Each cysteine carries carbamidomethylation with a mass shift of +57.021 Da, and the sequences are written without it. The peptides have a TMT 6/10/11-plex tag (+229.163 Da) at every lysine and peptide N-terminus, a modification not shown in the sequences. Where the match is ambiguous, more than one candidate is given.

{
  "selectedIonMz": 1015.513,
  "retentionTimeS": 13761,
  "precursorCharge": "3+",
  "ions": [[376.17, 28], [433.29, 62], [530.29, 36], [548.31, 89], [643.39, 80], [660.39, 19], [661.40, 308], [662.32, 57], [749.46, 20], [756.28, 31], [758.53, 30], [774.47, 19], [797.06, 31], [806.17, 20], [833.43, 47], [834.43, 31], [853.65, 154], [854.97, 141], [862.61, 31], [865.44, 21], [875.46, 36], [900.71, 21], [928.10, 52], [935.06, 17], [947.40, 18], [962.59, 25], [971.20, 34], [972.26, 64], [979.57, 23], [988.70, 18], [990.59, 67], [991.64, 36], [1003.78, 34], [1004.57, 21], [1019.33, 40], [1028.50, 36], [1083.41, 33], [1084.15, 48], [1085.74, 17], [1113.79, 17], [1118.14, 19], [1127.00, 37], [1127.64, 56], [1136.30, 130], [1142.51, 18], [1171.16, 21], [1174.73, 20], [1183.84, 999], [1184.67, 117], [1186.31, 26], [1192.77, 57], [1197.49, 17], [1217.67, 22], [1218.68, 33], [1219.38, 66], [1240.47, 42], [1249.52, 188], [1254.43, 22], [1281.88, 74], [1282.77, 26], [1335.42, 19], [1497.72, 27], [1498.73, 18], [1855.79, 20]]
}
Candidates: {"AQTSSEPSAEEYTLMSIDTIIN[Deamidated]GK": "fairly high"}
Modifications: deamidation on N22 | Molecular formula: C125[13C]8H216N28[15N]2O48S | Bonds covered: 12 of 23 | Observed mass: 3043.517 Da | Order not shown by the fragments: A1-S5, P7-E10, E11-L14, S16-I17
Interpreted peaks:
- y1, 376.17
- y2, 433.29
- y3, 548.31
- y4-H2O, 643.39
- y4, 661.40
- y4 iso1, 662.32
- y5, 774.47
- b13-H2O++, 797.06
- b6, 833.43
- b6 iso1, 834.43
- b14-H2O++, 853.65
- b14++, 862.61
- y6, 875.46
- b15++, 928.10
- b16-H2O++, 962.59
- y7, 990.59
- y7 iso1, 991.64
- b19-H2O++, 1127.00
- b19++, 1136.30
- y19++, 1171.16
- b20-H2O++, 1183.84
- b20++, 1192.77
- b10, 1217.67

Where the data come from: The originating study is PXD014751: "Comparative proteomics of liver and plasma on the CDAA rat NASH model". Organism(s): Rattus norvegicus. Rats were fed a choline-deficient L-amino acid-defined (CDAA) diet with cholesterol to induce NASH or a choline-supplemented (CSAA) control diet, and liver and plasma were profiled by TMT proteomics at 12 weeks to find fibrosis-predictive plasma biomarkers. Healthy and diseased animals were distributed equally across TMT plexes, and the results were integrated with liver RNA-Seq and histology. Experimental condition: strain: Han Wistar (RjHan:WI); time: 12 weeks on diet; diet: CDAA and CSAA animals mixed in one TMT plex. Digestion: trypsin. Tandem mass spectra were obtained on Orbitrap Fusion Lumos by means of CID fragmentation. Fragment tolerance: 0.5 m/z.